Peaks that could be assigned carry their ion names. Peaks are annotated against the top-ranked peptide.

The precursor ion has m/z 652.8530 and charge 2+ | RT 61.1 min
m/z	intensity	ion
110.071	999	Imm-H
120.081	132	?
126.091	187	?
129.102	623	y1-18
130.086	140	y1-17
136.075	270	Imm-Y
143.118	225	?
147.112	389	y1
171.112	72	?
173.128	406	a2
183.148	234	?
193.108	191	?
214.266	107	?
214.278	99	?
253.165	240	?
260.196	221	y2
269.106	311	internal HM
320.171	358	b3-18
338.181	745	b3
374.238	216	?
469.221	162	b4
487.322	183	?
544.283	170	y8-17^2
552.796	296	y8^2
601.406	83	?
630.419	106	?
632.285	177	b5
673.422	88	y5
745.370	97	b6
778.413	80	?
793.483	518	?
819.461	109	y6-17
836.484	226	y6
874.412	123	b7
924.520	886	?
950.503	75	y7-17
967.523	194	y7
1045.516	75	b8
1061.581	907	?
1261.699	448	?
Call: SLHMYLEK[Carbamyl]LK (fairly high)
Chemical formula: C59H97N15O16S
Mass error: -3.4 ppm
Intensity explained: 56%
Bonds covered: 8 of 9
Protein match: Enoyl-CoA delta isomerase 1, mitochondrial (Eci1, P42125)
Taxon: Mus musculus
Measured neutral mass: 1303.691 Da
Order not fixed by the main ion series: S1-L2

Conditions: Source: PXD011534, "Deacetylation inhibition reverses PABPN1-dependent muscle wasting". Taxonomy: Mus musculus. Sample conditions: genotype: PABPN1 knockdown (shRNA); extract: acetyl-lysine peptide enrichment. For digestion, trypsin was used. Instrument: Q Exactive.